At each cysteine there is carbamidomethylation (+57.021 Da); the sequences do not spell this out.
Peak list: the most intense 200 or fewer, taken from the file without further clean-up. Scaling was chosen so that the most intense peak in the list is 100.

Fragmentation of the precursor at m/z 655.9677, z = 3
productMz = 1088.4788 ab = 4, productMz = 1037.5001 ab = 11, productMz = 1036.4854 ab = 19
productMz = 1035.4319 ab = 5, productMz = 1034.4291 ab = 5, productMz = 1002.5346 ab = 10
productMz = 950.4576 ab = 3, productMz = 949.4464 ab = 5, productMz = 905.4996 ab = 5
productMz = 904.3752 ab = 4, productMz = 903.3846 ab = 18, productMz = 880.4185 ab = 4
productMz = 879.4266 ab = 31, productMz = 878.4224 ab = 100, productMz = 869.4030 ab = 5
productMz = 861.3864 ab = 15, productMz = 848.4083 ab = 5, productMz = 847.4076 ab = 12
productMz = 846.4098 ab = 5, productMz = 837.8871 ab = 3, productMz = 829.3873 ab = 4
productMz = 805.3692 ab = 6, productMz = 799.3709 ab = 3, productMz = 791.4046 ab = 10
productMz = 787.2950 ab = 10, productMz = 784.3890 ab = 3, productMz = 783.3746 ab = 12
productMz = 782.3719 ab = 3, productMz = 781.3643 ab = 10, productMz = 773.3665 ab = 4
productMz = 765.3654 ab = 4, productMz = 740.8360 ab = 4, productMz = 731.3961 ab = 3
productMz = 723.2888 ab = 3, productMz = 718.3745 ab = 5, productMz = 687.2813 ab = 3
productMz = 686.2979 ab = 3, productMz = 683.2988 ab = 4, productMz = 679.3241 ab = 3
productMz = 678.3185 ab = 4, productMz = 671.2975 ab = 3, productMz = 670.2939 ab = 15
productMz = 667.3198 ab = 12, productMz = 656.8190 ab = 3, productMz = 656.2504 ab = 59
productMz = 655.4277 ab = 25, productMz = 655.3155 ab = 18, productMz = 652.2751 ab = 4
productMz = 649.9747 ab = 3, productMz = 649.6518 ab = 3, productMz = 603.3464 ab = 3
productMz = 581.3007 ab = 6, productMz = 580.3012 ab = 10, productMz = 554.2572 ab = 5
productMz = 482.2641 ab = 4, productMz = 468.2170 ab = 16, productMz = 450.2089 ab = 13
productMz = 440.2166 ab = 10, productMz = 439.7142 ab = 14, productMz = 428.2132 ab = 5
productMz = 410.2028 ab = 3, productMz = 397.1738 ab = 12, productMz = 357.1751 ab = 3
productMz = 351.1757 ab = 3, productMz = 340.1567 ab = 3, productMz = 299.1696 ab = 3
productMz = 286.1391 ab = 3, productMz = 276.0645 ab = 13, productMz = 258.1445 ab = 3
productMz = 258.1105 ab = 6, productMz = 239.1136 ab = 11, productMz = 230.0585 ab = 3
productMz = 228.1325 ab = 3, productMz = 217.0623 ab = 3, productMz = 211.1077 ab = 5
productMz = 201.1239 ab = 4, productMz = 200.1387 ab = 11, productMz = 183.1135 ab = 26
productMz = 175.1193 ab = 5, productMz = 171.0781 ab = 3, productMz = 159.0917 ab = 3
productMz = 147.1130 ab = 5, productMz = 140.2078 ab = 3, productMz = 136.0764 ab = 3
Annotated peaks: 159.0917 = immonium W | 175.1193 = y1 | 239.1136 = b2 | 397.1738 = b4 | 439.7142 = y8²⁺ | 440.2166 = y8²⁺ M+1 | 450.2089 = b5-H2O | 468.2170 = b5 | 580.3012 = y5 | 581.3007 = y5 M+1 | 649.9747 = parent-H2O³⁺ | 652.2751 = b6-H2O | 667.3198 = y6 | 670.2939 = b6 | 671.2975 = b6 M+1 | 740.8360 = y13-H2O²⁺ | 765.3654 = b7-H2O | 781.3643 = y7 | 782.3719 = y7 M+1 | 783.3746 = b7 | 861.3864 = y8-NH3 | 878.4224 = y8 | 879.4266 = y8 M+1 | 949.4464 = y9 | 950.4576 = y9 M+1 | 1036.4854 = y10 | 1088.4788 = b10
Candidates, best first:
1) HTASAW(ox)LM(ox)SAPNSGPHNR: 90%
Modifications: oxidation on W6 and oxidation on M8 | Precursor error: -5.0 ppm | Share of listed intensity explained: 47% | Cleavages seen: 12 of 17 | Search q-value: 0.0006 | Protein: N-acetylmuramoyl-L-alanine amidase (PGLYRP2, Q96PD5) | Residues: 48-65 | Species: Homo sapiens | Order not shown by the fragments: H1-T2, A3-S4, G14-N17

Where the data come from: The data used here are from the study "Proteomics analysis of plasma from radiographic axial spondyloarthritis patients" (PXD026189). The sample analysed here came from Homo sapiens. Plasma proteomics of biologic-naive axial spondyloarthritis patients before and during treatment with the TNF inhibitor adalimumab, sampled at baseline, day 3-5, week 2 and week 14. Patients were classified as responders or non-responders by ASAS20 at week 14 to find markers of treatment effect and response. Recorded for this sample: material: depleted plasma; treatment: adalimumab; clinical group: axial spondyloarthritis, non-responder. The sample was digested using trypsin. Acquired on Q Exactive HF.